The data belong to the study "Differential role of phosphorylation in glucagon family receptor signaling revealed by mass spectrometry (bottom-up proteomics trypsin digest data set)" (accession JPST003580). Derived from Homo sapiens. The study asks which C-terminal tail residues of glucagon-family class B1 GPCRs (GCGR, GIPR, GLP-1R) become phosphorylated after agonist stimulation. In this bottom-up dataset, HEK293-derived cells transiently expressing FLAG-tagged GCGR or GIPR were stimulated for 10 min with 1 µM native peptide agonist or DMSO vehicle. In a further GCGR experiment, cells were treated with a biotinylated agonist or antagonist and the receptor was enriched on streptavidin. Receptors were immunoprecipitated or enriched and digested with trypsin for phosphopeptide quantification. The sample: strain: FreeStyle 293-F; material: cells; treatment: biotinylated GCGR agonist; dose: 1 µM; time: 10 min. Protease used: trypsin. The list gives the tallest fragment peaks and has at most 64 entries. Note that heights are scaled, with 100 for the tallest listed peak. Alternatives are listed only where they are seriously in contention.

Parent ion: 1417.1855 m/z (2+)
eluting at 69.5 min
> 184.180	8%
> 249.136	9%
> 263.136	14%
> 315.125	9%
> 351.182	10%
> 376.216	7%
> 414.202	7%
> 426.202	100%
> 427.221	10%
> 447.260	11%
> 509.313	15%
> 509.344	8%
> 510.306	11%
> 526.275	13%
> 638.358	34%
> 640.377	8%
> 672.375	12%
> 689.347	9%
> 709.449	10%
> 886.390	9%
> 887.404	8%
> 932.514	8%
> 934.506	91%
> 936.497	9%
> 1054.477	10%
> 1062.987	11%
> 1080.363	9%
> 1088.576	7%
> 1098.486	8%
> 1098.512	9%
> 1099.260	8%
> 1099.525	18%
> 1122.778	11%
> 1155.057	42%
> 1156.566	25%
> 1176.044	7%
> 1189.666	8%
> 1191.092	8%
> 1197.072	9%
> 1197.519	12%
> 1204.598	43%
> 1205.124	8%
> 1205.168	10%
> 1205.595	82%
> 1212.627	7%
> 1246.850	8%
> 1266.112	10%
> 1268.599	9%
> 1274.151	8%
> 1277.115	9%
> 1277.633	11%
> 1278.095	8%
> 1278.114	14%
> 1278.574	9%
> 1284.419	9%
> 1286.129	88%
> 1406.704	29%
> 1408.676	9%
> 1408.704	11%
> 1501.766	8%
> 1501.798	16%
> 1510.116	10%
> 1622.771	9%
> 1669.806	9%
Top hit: DQAVAVQHSVEEITDNYPQAIVYPF - fairly confident
PTMs: none; Theoretical neutral mass: 2832.3606 Da; Mass error: -1.5 ppm; Matched intensity: 54%; Cleavages seen: 11 of 24; Precursor neutral mass: 2832.356 Da
Identified fragments:
263.14 → y2
315.13 → b3
414.20 → b4
426.20 → y3
447.26 → int. AIVY
509.31 → int. PQAIV
638.36 → y5
672.38 → int. PQAIVY
934.51 → y8
1054.48 → b19-NH3^2
1062.99 → b19^2
1098.51 → b20^2
1155.06 → b21^2
1204.60 → b22^2
1277.12 → b23-H2O^2
1277.63 → b23-NH3^2
1286.13 → b23^2
1406.70 → b13
1408.68 → precursor-NH3^2
1622.77 → b15
1669.81 → y14